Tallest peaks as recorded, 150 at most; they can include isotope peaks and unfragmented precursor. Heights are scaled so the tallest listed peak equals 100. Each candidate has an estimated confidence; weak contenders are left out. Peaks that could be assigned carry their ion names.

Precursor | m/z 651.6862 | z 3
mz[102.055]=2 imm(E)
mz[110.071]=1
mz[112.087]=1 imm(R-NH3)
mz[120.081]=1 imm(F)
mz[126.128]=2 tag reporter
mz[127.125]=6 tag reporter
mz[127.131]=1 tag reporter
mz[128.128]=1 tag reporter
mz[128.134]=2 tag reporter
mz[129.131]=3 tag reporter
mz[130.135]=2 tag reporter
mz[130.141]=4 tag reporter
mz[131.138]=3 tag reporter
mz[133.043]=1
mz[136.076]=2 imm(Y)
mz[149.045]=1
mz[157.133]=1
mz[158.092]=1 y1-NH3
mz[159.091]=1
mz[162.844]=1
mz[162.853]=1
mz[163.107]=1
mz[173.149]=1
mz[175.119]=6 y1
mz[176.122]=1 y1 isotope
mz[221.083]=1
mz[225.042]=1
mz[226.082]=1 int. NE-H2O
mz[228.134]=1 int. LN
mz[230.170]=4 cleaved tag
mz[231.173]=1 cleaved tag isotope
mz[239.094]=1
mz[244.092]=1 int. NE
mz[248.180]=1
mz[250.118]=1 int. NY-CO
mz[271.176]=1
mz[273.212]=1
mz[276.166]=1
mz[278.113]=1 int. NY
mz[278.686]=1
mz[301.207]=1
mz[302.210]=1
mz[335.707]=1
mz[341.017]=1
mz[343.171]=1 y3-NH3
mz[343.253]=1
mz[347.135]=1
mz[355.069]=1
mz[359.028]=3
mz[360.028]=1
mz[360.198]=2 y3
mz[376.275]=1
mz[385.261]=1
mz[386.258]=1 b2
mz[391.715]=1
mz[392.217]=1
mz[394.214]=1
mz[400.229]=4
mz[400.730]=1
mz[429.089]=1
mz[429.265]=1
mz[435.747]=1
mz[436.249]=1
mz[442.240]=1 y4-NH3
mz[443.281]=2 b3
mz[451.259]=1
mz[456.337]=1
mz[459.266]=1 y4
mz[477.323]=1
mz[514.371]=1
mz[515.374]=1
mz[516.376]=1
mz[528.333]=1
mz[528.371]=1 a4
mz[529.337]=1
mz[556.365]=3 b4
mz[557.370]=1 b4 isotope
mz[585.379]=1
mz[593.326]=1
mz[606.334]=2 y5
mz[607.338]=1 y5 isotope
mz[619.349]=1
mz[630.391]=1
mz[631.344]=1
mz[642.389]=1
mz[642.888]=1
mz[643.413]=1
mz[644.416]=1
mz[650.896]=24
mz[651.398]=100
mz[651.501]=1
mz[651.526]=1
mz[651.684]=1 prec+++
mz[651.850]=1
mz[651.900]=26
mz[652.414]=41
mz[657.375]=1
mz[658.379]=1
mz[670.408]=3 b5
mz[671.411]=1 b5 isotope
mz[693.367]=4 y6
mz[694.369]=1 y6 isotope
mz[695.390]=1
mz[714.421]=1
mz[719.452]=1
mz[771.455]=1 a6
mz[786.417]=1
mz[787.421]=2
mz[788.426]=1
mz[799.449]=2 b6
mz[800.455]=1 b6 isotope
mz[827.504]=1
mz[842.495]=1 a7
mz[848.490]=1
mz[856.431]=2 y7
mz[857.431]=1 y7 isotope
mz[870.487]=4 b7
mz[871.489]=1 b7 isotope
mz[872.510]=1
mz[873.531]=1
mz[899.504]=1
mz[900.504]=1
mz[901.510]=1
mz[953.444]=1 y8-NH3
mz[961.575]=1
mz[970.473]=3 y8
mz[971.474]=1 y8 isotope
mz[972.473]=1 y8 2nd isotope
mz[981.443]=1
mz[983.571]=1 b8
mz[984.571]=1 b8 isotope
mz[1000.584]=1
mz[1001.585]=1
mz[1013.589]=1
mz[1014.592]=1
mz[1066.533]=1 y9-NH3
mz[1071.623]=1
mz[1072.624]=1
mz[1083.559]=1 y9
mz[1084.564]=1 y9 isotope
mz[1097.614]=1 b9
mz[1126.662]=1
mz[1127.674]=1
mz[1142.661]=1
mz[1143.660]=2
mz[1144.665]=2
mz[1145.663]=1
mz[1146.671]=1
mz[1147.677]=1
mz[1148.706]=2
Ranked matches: {"(tmt)-GVGLNEAINYSFVGQR": "high, 99%"}
Formula: C84[13C]4H138N23[15N]O26
Calculated monoisotopic mass: 1952.0319 Da
Mass error: +2.5 ppm
Matched intensity: 25%
Backbone bonds with an ion: 13 of 15
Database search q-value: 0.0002
Source protein: Phenylalanine--tRNA ligase beta subunit (pheT, A0ABX6NKZ4)
Protein positions: 514-529
Stretches of unproven order: G1-V2, G14-Q15
Further peaks fit a co-eluting peptide: (tmt)-AQVEELLLR (2+), giving 429.265 -> b2 | 514.371 -> y4 | 528.333 -> b3 | 643.413 -> y5 | 657.375 -> b4 | 786.417 -> b5 | 899.504 -> b6

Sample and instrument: This one is from Oceanidesulfovibrio marinus. Conditions of this sample: run type: fraction series; strain: CS1; material: cells. Proteolysis was carried out with trypsin. Mass spectrometer: Q Exactive Plus. Fragmentation method: HCD.